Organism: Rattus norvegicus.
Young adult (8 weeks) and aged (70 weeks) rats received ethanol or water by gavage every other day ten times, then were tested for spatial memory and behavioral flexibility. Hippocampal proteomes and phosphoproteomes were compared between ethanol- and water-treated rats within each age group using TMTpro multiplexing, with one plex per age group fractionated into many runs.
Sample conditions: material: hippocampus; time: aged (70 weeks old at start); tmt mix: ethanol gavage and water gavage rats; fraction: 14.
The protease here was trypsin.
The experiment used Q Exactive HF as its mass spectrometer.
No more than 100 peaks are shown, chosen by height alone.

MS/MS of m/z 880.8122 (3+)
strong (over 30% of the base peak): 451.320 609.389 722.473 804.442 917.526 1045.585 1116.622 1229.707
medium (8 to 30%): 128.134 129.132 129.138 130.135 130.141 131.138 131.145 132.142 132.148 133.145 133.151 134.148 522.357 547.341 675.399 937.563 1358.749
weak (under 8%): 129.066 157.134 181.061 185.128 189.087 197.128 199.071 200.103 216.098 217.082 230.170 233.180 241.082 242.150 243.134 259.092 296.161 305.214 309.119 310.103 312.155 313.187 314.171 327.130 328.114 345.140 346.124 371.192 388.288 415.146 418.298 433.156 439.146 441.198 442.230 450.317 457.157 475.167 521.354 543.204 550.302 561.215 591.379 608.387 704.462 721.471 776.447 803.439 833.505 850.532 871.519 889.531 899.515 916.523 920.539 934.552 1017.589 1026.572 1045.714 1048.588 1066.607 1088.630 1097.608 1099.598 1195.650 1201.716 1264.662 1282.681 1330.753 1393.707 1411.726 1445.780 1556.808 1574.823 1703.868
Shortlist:
#1 [TMTpro]-LEQEIQALESEESQISAK[TMTpro] | 0.99
Precursor error: -0.1 ppm
Intensity explained: 94%
Bonds covered: 17 of 17
Measured neutral mass: 2639.415 Da
Residues whose order the peaks leave open: none
Fragment matches: y1 at 451.320, y2 at 522.357, y3 at 609.389, y4 at 722.473, y5 at 850.532, y6 at 937.563, y7 at 1066.607, y8 at 1195.650, y9 at 1282.681, y10 at 1411.726, b1 at 418.298, b2 at 547.341, b3 at 675.399, b4 at 804.442, b5 at 917.526, b6 at 1045.585, b7 at 1116.622, b8 at 1229.707, b9 at 1358.749, b10 at 1445.780, b11 at 1574.823, b12 at 1703.868, y3-18 at 591.379, y4-18 at 704.462, y5-17 at 833.505, y6-17 at 920.539, y7-18 at 1048.588, y9-18 at 1264.662, y10-18 at 1393.707, b5-18 at 899.515, b7-17 at 1099.598, b11-18 at 1556.808, a4 at 776.447, a5 at 889.531, a6 at 1017.589, a7 at 1088.630, a8 at 1201.716, a9 at 1330.753, AL-28 internal at 157.134, AL internal at 185.128, ES-28 internal at 189.087, ES-18 internal at 199.071, QA internal at 200.103, SQ internal at 216.098, ES internal at 217.082, EE-18 internal at 241.082, IQ internal at 242.150, EI internal at 243.134, EE internal at 259.092, ALE-18 internal at 296.161, IQA internal at 313.187, ALE internal at 314.171, ESQ-18 internal at 327.130, ESE-18 internal at 328.114, ESQ internal at 345.140, ESE internal at 346.124, QEI internal at 371.192, SEES internal at 433.156, EIQA internal at 442.230, ESEE internal at 475.167, tag ion at 305.214, tag reporter at 128.134, tag reporter at 129.132, tag reporter at 129.138, tag reporter at 130.135, tag reporter at 130.141, tag reporter at 131.138, tag reporter at 131.145, tag reporter at 132.142, tag reporter at 132.148, tag reporter at 133.145, tag reporter at 133.151, tag reporter at 134.148